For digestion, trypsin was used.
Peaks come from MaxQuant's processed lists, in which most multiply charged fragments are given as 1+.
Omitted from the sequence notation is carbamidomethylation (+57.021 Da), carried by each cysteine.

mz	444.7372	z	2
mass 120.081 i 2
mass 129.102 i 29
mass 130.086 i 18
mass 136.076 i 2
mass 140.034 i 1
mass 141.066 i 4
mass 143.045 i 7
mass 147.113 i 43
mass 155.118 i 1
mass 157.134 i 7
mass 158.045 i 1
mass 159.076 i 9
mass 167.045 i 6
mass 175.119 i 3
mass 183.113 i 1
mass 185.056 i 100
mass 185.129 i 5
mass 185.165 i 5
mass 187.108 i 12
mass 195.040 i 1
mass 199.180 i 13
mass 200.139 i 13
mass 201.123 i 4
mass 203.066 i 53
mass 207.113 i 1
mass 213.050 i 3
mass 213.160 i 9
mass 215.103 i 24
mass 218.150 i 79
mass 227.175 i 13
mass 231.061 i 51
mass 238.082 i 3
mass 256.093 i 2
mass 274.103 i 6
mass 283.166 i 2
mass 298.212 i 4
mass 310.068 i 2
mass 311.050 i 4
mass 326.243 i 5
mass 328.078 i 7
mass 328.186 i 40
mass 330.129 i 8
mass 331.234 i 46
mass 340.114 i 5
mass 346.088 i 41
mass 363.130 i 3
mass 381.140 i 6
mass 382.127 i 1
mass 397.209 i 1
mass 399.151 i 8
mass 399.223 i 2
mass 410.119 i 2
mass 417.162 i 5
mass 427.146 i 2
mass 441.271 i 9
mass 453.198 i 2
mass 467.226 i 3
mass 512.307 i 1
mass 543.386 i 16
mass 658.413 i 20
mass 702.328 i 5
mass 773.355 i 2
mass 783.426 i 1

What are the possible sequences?
DDDVIIAK
Chance of being right: 0.98

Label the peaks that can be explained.
147.113 [y1]; 218.150 [y2]; 331.234 [y3]; 543.386 [y5]; 658.413 [y6]; 231.061 [b2]; 346.088 [b3]; 129.102 [y1-H2O]; 130.086 [y1-NH3]; 200.139 [y2-H2O]; 201.123 [y2-NH3]; 213.050 [b2-H2O]; 328.078 [b3-H2O]; 427.146 [b4-H2O]; 203.066 [a2]; 157.134 [internal-IA-CO]; 185.129 [internal-IA]; 185.165 [internal-VI-CO]; 187.108 [internal-DV-CO]; 199.180 [internal-II-CO]; 213.160 [internal-VI]; 215.103 [internal-DV]; 227.175 [internal-II]; 298.212 [internal-IIA]; 326.243 [internal-VII]; 328.186 [internal-DVI]; 330.129 [internal-DDV]; 441.271 [internal-DVII]

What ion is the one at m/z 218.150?
m/z 218.150: y2, the last 2 residues (AK), charge 1+.